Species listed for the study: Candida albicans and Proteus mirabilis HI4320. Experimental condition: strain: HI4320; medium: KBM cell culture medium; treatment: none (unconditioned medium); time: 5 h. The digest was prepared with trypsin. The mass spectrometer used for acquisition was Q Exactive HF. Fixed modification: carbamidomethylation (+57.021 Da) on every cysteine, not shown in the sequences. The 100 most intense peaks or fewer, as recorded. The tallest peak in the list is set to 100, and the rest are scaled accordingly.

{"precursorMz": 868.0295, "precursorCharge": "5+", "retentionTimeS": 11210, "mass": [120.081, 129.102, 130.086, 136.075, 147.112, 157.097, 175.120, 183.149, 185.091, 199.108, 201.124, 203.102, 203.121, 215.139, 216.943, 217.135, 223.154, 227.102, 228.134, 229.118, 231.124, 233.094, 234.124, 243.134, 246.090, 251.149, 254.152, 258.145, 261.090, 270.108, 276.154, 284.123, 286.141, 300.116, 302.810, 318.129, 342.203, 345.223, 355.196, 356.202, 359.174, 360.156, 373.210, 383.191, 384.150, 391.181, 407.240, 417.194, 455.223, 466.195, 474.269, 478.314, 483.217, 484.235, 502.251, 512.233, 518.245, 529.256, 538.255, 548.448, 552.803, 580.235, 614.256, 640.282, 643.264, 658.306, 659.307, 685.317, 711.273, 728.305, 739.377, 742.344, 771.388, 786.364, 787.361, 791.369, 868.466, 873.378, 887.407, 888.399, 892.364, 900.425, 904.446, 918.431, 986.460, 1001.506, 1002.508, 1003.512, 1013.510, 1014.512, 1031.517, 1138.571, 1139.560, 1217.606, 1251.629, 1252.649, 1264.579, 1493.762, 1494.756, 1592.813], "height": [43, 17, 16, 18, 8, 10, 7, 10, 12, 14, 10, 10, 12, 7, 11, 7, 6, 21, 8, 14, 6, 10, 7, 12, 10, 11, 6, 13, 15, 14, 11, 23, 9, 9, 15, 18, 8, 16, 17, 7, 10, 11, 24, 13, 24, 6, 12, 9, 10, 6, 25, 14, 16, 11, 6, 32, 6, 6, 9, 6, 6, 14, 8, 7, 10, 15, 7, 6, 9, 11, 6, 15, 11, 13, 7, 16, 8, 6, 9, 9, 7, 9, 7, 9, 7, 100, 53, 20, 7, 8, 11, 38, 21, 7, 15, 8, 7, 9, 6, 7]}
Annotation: 175.120 y1, 185.091 b2-H2O, 203.102 b2, 258.145 int VTG, 270.108 int PGD, 284.123 int PEG, 286.141 y5-H2O²⁺, 300.116 b3-H2O, 318.129 b3, 342.203 int IVE, 345.223 y3, 359.174 int NMI, 360.156 int VEM, 383.191 int PEGV, 384.150 int PGDN, 417.194 b4, 474.269 y4, 483.217 int PGDNV, 512.233 int PEGVE, 518.245 b5, 658.306 b7-H2O, 659.307 b7-H2O isotope, 771.388 b8-H2O, 791.369 y7, 900.425 b9-H2O, 904.446 y8, 918.431 b9, 1001.506 y9, 1002.508 y9 isotope, 1003.512 y9 2nd isotope, 1013.510 b10-H2O, 1014.512 b10-H2O isotope, 1031.517 b10, 1138.571 y10, 1251.629 y11, 1493.762 y13, 1494.756 y13 isotope, 1592.813 y14
Peptide call: TTDVTGTIELPEGVEMVMPGDNVNMIVELIHPIAMDEGLR 0.90
Bonds covered: 16 of 39 | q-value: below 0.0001 | Protein match: Elongation factor Tu (tufB, B4F1I0) | Position in protein: 335-374 | Species: Proteus mirabilis | Precursor neutral mass: 4335.111 Da | Order not fixed by the main ion series: G6-E9, P11-I26, E28-L29, A34-D36, G38-L39